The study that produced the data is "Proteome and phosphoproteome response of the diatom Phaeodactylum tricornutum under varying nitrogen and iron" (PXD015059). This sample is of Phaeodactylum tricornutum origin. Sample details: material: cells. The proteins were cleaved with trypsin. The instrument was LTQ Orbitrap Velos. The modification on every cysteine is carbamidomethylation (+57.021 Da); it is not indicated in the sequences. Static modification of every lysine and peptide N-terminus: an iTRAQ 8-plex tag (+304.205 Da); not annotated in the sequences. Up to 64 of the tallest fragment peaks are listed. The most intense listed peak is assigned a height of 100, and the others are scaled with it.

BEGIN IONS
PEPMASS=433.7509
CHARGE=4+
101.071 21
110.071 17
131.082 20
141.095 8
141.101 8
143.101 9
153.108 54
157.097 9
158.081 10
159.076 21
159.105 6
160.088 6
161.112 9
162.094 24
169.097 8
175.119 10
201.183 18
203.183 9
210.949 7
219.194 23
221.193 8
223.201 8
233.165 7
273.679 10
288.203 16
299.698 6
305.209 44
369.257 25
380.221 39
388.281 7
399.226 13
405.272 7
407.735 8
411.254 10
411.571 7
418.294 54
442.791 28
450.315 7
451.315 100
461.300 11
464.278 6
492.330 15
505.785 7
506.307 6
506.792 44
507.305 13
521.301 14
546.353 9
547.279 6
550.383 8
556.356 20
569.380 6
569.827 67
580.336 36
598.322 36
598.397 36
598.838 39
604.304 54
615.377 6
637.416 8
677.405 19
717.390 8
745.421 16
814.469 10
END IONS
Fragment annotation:
* 451.32 = y1
* 299.70 = y2++
* 745.42 = y3
* 506.79 = y6++
* 418.29 = b1
* 546.35 = b2
* 615.38 = b3-H2O
* 101.07 = imm. Q
* 305.21 = cleaved tag
Call: IQSSPAVM(+15.99)FK
Estimated confidence: confident, 99%
Mods: oxidation on M8; Mass error: -6.1 ppm; Intensity explained: 25%; Bonds covered: 6 of 9; Order not fixed by the main ion series: P5-V7